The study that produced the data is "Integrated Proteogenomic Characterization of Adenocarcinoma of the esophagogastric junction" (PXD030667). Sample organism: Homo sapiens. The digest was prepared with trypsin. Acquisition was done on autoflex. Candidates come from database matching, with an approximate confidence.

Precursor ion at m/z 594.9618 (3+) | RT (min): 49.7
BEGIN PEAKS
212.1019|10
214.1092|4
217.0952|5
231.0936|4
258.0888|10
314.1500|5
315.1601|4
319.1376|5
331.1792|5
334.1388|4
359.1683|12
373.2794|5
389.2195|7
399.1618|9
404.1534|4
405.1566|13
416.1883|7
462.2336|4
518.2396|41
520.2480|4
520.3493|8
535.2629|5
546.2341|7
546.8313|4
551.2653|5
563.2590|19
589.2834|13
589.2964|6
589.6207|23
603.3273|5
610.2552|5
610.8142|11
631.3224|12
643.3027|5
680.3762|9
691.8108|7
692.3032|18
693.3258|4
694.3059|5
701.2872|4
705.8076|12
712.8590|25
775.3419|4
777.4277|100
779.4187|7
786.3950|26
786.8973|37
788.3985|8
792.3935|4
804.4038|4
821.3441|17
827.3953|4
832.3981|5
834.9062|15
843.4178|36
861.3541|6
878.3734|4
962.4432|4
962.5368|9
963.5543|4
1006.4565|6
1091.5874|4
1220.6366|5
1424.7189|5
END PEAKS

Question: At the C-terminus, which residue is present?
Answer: Lysine, K.

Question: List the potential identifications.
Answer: PNFGFEEGKPC[Carbamidomethyl]FIIK, 99%

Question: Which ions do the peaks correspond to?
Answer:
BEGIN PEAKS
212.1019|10 b2+
214.1092|4 ?
217.0952|5 ?
231.0936|4 ?
258.0888|10 PC[Carbamidomethyl] internal
314.1500|5 ?
315.1601|4 ?
319.1376|5 NFG internal
331.1792|5 a3+
334.1388|4 GFE internal
359.1683|12 b3+
373.2794|5 y3+
389.2195|7 y6++
399.1618|9 b4-NH3+
404.1534|4 ?
405.1566|13 PC[Carbamidomethyl]F internal
416.1883|7 b4+
462.2336|4 ?
518.2396|41 PC[Carbamidomethyl]FI internal
520.2480|4 ?
520.3493|8 y4+
535.2629|5 a5+
546.2341|7 b5-NH3+
546.8313|4 ?
551.2653|5 ?
563.2590|19 b5+
589.2834|13 ?
589.2964|6 precursor-NH3+++
589.6207|23 ?
603.3273|5 ?
610.2552|5 ?
610.8142|11 y10++
631.3224|12 PC[Carbamidomethyl]FII internal
643.3027|5 ?
680.3762|9 y5+
691.8108|7 ?
692.3032|18 b6+
693.3258|4 ?
694.3059|5 ?
701.2872|4 ?
705.8076|12 b12++
712.8590|25 y12++
775.3419|4 ?
777.4277|100 y6+
779.4187|7 ?
786.3950|26 y13++
786.8973|37 y13++ isotope
788.3985|8 ?
792.3935|4 ?
804.4038|4 ?
821.3441|17 b7+
827.3953|4 ?
832.3981|5 ?
834.9062|15 y14-NH3++
843.4178|36 y14++
861.3541|6 ?
878.3734|4 b8+
962.4432|4 ?
962.5368|9 y8+
963.5543|4 ?
1006.4565|6 b9+
1091.5874|4 y9+
1220.6366|5 y10+
1424.7189|5 y12+
END PEAKS

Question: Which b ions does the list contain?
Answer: b2, b3, b4, b5, b6, b7, b8, b9 and b12.